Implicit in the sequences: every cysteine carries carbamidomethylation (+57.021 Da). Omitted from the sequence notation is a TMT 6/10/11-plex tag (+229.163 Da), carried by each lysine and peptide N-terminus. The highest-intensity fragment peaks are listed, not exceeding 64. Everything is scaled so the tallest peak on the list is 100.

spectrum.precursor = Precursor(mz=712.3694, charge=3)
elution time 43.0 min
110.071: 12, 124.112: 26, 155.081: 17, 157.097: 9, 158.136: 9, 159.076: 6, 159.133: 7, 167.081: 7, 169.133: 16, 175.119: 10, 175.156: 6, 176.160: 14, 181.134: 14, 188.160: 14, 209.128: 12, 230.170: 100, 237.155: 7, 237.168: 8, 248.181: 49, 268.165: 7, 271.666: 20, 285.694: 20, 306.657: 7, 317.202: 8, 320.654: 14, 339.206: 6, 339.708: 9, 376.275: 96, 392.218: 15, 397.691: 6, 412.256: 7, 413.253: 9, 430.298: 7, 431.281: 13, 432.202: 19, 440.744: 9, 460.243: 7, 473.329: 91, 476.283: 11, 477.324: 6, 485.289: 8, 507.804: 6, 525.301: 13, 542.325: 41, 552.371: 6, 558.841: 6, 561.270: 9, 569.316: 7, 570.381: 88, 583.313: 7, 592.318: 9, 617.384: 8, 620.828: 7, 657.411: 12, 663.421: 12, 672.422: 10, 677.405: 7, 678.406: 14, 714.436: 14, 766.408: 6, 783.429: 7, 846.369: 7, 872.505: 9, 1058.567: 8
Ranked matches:
#1 SRS[+79.9663]PGSPVGEGTGSPPK (98%)
Mods: phosphorylation on S3
Molecular formula: C82[13C]8H150N23[15N]2O32P
Precursor mass error: +1.8 ppm
Intensity explained: 61%
Bonds covered: 11 of 16
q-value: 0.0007
Species: Homo sapiens
Neutral mass: 2134.086 Da
Residues the ladder does not order: P4-G5, S6-V8, G9-E10, G11-T12
Fragment assignments:
  230.170 cleaved tag
  376.275 y1
  473.329 y2
  570.381 y3
  542.325 b3-98
  271.666 b3-98(2+)
  285.694 y3(2+)
  432.202 b6-18(2+)
  155.081 internal PG
  392.218 b6-98(2+)
  320.654 b3(2+)
  714.436 y5
  657.411 y4
  872.505 y7
  440.744 b7-98(2+)
  157.097 internal VG
  317.202 b1
  237.168 y2(2+)
  1058.567 y9
  783.429 b6-98
  237.155 b2(2+)
  583.313 b10-98(2+)
  159.076 internal GT
  397.691 b5(2+)
  552.371 y3-18

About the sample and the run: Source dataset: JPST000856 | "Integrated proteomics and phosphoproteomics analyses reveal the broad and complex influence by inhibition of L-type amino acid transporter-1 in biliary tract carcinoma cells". The sample is from Homo sapiens. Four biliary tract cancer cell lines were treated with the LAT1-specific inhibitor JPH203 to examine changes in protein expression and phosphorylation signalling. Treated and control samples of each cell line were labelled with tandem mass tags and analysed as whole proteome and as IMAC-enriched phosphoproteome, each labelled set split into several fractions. Experimental condition: strain: KKU-213; material: biliary tract cancer cells; extract: IMAC phosphopeptide enrichment. Enzymatic digestion was performed using trypsin. The peptides were measured on Q Exactive.